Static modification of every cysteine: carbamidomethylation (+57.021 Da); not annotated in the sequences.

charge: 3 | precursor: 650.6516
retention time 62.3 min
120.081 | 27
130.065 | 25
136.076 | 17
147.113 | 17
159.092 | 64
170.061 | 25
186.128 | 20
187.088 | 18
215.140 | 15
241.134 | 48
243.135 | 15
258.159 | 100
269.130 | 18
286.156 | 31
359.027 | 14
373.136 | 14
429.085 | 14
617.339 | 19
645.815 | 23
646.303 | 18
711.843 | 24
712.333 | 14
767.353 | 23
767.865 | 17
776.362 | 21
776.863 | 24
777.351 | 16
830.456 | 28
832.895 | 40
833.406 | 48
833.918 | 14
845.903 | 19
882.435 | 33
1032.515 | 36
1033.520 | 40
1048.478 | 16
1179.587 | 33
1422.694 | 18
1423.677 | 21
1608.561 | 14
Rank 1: WVIEDQFSDGRPPFEK, confident, 99%
Elemental formula: C90H128N22O27 | Theoretical neutral mass: 1948.9319 Da | Explained intensity: 60% | Bonds covered: 9 of 15 | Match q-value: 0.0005 | Protein match: Mannitol 2-dehydrogenase (AO090011000230, Q2U100) | Location: 273-288 | Order not fixed by the main ion series: D5-Q6, S8-D9, G10-R11, P12-E15
Marked peaks:
120.081 | 27 <Imm-F>
130.065 | 25 <?>
136.076 | 17 <?>
147.113 | 17 <y1+>
159.092 | 64 <Imm-W>
170.061 | 25 <?>
186.128 | 20 <?>
187.088 | 18 <?>
215.140 | 15 <int. IE-CO>
241.134 | 48 <?>
243.135 | 15 <int. IE>
258.159 | 100 <a2+>
269.130 | 18 <?>
286.156 | 31 <b2+>
359.027 | 14 <?>
373.136 | 14 <int. EDQ>
429.085 | 14 <?>
617.339 | 19 <y5+>
645.815 | 23 <y11-NH3++>
646.303 | 18 <?>
711.843 | 24 <y12++>
712.333 | 14 <?>
767.353 | 23 <y13-H2O++>
767.865 | 17 <?>
776.362 | 21 <y13++>
776.863 | 24 <y13++ isotope>
777.351 | 16 <?>
830.456 | 28 <y7+>
832.895 | 40 <y14++>
833.406 | 48 <?>
833.918 | 14 <?>
845.903 | 19 <?>
882.435 | 33 <y15++>
1032.515 | 36 <y9+>
1033.520 | 40 <y9+ isotope>
1048.478 | 16 <?>
1179.587 | 33 <y10+>
1422.694 | 18 <?>
1423.677 | 21 <?>
1608.561 | 14 <?>

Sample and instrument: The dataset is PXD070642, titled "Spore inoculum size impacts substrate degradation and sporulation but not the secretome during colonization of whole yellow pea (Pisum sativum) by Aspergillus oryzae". Organisms in this study: Lathyrus oleraceus and Aspergillus oryzae RIB40. Sample conditions: material: aqueous extract of colonized pea; time: 7 days; medium: whole yellow pea (solid-state fermentation). The digest was prepared with trypsin. Source instrument: Orbitrap Exploris 480.